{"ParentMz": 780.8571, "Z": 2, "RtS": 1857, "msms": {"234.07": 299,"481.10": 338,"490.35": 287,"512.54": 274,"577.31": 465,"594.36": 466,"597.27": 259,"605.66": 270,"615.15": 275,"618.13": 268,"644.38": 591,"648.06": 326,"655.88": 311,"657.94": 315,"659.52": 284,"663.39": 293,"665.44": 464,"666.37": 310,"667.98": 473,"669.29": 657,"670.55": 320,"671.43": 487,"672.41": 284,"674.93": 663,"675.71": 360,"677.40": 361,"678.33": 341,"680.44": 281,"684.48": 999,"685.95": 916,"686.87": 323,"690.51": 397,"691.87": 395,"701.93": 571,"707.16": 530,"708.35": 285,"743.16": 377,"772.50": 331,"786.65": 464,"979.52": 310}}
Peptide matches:
  QSHQIISNASC[Carbamidomethyl]TTN (0.55)
Observed mass: 1559.700 Da
Assigned peaks:
234.07 → y2
481.10 → b4
594.36 → b5
707.16 → b6
979.52 → b9
490.35 → b9 2+
708.35 → b6 isotope

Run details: Proteins were cut into peptides with trypsin. MS2 spectra: HCD, acquired on Orbitrap Fusion. MS2 resolution: low (0.5 m/z tolerance).